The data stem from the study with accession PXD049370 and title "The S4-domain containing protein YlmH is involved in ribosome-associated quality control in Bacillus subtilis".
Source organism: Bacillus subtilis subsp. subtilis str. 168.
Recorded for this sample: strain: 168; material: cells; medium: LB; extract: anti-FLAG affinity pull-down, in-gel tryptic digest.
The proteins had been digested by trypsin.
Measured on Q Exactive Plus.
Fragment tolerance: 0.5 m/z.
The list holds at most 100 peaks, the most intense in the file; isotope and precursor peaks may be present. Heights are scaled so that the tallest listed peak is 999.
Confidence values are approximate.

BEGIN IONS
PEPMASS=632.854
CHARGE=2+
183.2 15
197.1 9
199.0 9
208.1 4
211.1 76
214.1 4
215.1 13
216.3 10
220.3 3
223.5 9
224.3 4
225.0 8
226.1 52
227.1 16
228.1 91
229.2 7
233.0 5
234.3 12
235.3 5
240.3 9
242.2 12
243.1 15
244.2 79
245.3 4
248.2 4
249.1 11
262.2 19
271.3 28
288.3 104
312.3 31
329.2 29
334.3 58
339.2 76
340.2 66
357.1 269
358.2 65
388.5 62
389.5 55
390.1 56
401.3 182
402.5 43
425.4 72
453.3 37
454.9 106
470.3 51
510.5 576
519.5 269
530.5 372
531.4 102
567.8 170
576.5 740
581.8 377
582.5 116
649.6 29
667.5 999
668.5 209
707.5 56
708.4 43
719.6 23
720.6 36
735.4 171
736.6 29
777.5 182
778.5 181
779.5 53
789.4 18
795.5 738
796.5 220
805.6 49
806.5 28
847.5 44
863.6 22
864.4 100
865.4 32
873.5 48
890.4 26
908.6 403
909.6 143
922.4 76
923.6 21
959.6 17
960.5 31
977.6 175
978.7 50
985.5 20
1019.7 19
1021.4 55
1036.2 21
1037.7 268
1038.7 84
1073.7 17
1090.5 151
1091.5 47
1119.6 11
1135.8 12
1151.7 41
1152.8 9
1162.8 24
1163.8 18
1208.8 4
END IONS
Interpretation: INELQHEILR, probability 0.99
PTMs: none | Chemical formula: C55H93N17O17 | Monoisotopic mass: 1263.6935 Da | Cleavages seen: 9 of 9 | Organism: Bacillus subtilis | Observed mass: 1263.693 Da
Peak annotations:
y2	288.3
y3	401.3
y4	530.5
y5	667.5
y5++	334.3
y6	795.5
y7	908.6
y7++	454.9
y8	1037.7
y8++	519.5
y9	1151.7
y9++	576.5
b2	228.1
b3	357.1
b4	470.3
b6	735.4
b7	864.4
b8	977.6
b9	1090.5
y2-NH3	271.3
y6-H2O	777.5
y8-H2O++	510.5
b3-H2O	339.2
b4-NH3	453.3
b7-NH3	847.5
b8-NH3	960.5
a3	329.2
a6	707.5
b3 isotope	358.2
y3 isotope	402.5
y4 isotope	531.4
y5 isotope	668.5
b6 isotope	736.6
y6 isotope	796.5
b7 isotope	865.4
y7 isotope	909.6
b8 isotope	978.7
y8 isotope	1038.7
b9 isotope	1091.5
y9 isotope	1152.8